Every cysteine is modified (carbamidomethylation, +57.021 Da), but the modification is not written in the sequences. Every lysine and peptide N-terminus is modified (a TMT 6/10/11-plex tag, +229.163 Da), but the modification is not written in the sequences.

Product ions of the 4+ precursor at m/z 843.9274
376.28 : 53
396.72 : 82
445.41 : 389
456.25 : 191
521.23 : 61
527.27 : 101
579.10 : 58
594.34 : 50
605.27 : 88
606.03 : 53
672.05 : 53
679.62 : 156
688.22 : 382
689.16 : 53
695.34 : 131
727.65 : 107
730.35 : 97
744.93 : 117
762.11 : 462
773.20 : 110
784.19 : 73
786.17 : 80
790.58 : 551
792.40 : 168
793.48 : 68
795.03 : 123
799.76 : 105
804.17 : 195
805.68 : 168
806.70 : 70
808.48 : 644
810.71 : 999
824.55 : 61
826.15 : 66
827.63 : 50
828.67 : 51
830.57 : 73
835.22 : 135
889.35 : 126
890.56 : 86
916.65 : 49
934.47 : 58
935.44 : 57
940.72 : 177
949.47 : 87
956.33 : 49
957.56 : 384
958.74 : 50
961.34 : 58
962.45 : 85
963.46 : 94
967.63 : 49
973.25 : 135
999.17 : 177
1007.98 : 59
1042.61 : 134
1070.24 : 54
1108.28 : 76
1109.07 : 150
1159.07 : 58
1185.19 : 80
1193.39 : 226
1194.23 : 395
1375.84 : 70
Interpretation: LSGINEIPRPFS(ph)PPVTSNTS(ph)PPPAAPLAR (0.70); alternatively LS(ph)GINEIPRPFSPPVTSNTS(ph)PPPAAPLAR (0.10); alternatively LSGINEIPRPFS(ph)PPVTS(ph)NTSPPPAAPLAR (0.05)
These differ only in where the modification sits.
Source protein: F-BAR domain only protein 2 (FCHO2, Q0JRZ9)
Protein positions: 477-505
Organism: Homo sapiens
Observed mass: 3371.680 Da
Assignments (top candidate): {"y4": 456.25, "y5": 527.27, "y7": 695.34, "y8": 792.40, "y8^2+": 396.72, "y9": 889.35, "y9^2+": 445.41, "y14^2+": 730.35, "b7": 956.33, "b9^2+": 605.27, "b11^2+": 727.65, "b15^2+": 957.56, "b16^2+": 1007.98, "b18^2+": 1109.07, "b19^2+": 1159.07, "b12-H3PO4^2+": 762.11, "b16-H2O^2+": 999.17, "b17-H2O^2+": 1042.61, "b13-H3PO4^2+ or b12^2+": 810.71, "y8 iso1": 793.48}

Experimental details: Sampled organism(s): Homo sapiens. enzyme=trypsin. Acquired on Orbitrap Fusion Lumos with CID. MS2 resolution: low (0.5 m/z tolerance).